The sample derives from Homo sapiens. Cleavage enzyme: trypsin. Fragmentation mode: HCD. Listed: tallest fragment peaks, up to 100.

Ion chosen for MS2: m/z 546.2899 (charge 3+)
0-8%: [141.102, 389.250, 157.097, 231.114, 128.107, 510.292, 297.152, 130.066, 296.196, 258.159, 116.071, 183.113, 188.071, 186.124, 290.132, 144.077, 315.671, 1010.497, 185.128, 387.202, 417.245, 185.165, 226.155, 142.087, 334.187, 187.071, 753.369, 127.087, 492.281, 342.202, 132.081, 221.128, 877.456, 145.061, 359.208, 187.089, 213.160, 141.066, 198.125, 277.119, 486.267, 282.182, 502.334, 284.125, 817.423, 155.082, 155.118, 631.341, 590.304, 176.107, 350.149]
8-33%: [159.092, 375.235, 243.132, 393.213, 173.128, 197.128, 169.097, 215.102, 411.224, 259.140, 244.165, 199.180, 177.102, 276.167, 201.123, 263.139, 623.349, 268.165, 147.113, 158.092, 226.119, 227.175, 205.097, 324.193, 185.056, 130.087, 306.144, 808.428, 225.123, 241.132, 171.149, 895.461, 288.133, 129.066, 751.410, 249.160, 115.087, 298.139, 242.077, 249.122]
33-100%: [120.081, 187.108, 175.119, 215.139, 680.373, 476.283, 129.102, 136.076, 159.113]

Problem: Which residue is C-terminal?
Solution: R, that is, arginine.

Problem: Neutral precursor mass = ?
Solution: 1635.848 Da; that is (m/z − 1.00728) times 3.

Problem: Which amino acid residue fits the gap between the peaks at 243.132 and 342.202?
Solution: The interval measures 99.070 and matches valine (V), residue mass 99.068.

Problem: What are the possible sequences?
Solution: {"ELVSVVDSGAGFTVTR": 0.99}

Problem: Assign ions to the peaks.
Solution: 175.119 (y1), 276.167 (y2), 375.235 (y3), 476.283 (y4), 623.349 (y5), 680.373 (y6), 751.410 (y7), 808.428 (y8), 895.461 (y9), 1010.497 (y10), 243.132 (b2), 342.202 (b3), 158.092 (y1-NH3), 258.159 (y2-H2O), 259.140 (y2-NH3), 877.456 (y9-H2O), 225.123 (b2-H2O), 324.193 (b3-H2O), 411.224 (b4-H2O), 510.292 (b5-H2O), 215.139 (a2), 288.133 (int GFT-H2O), 306.144 (int GFT), 120.081 (immonium F)

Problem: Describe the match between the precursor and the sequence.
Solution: The calculated m/z equals 546.2895; accordingly, the error equals +0.7 ppm.

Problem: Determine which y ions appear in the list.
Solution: y1, y2, y3, y4, y5, y6, y7, y8, y9 and y10.